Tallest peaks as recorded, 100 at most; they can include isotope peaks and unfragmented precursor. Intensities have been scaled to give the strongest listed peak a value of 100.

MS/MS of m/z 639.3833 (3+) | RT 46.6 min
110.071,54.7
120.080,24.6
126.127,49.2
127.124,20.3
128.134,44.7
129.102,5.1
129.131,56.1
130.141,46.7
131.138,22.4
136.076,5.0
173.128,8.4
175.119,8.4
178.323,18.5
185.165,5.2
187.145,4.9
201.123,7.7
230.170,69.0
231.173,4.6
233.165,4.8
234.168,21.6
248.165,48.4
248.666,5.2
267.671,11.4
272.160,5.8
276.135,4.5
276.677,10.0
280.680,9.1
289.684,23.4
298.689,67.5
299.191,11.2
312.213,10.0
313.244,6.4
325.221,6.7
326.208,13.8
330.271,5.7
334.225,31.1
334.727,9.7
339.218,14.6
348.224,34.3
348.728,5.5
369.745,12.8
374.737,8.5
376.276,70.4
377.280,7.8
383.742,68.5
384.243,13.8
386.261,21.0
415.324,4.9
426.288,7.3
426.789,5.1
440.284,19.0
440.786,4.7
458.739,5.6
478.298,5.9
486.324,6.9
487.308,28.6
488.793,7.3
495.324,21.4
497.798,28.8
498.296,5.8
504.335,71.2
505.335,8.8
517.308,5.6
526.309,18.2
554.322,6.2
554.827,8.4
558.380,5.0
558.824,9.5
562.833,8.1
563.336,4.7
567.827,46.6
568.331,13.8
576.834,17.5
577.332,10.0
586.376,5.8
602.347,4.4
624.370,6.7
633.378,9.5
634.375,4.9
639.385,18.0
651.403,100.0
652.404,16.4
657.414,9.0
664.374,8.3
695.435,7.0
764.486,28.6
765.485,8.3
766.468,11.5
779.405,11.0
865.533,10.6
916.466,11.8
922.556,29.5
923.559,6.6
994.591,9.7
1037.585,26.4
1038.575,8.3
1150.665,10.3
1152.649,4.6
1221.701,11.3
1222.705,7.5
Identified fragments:
mz,ion
110.071,imm H
120.080,imm F
126.127,reporter
127.124,reporter
128.134,reporter
129.131,reporter
130.141,reporter
131.138,reporter
173.128,TV-28 internal
201.123,TV internal
230.170,cleaved tag
231.173,cleaved tag isotope
248.165,b2(2+)
248.666,b2(2+) isotope
272.160,TVA internal
276.135,FQ internal
289.684,b3-18(2+)
298.689,b3(2+)
299.191,b3(2+) isotope
326.208,y3(2+)
339.218,b4-18(2+)
348.224,b4(2+)
348.728,b4(2+) isotope
374.737,b5-18(2+)
376.276,y1
377.280,y1 isotope
383.742,b5(2+)
384.243,b5(2+) isotope
440.284,b6(2+)
440.786,b6(2+) isotope
478.298,b2-17
486.324,y2-18
487.308,y2-17
488.793,b7-18(2+)
495.324,b2
497.798,b7(2+)
498.296,b7(2+) isotope
504.335,y2
505.335,y2 isotope
517.308,b8-18(2+)
526.309,b8(2+)
558.380,K(+229.16)TV internal
567.827,b9-18(2+)
568.331,b9-18(2+) isotope
576.834,b9(2+)
577.332,b9(2+) isotope
602.347,y9-18(2+)
624.370,b10-18(2+)
633.378,b10(2+)
639.385,parent(3+)
651.403,y3
652.404,y3 isotope
695.435,b4
764.486,y4
765.485,y4 isotope
865.533,y5
922.556,y6
923.559,y6 isotope
994.591,b7
1037.585,y7
1150.665,y8
1152.649,b9
1221.701,y9
1222.705,y9 isotope
Candidate: HK(+229.16)TVALDGTLFQK(+229.16), 99%
Mods: a TMT 6/10/11-plex tag on K2 and a TMT 6/10/11-plex tag on K13
Molecular formula: C82[13C]8H148N20[15N]2O23
Calculated mass: 1915.1297 Da
Mass error: -0.8 ppm
Bond coverage: 11 of 12
Source protein: Structural maintenance of chromosomes protein 1A (SMC1A, Q14683)
Position in protein: 636-648
Organism: Homo sapiens

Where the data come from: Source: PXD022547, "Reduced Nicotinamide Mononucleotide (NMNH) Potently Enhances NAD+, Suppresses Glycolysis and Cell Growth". The sample derives from Homo sapiens. Conditions of this sample: material: cultured cells. The protease used was trypsin. The instrument in this experiment was Orbitrap Fusion Lumos; ions were fragmented by HCD.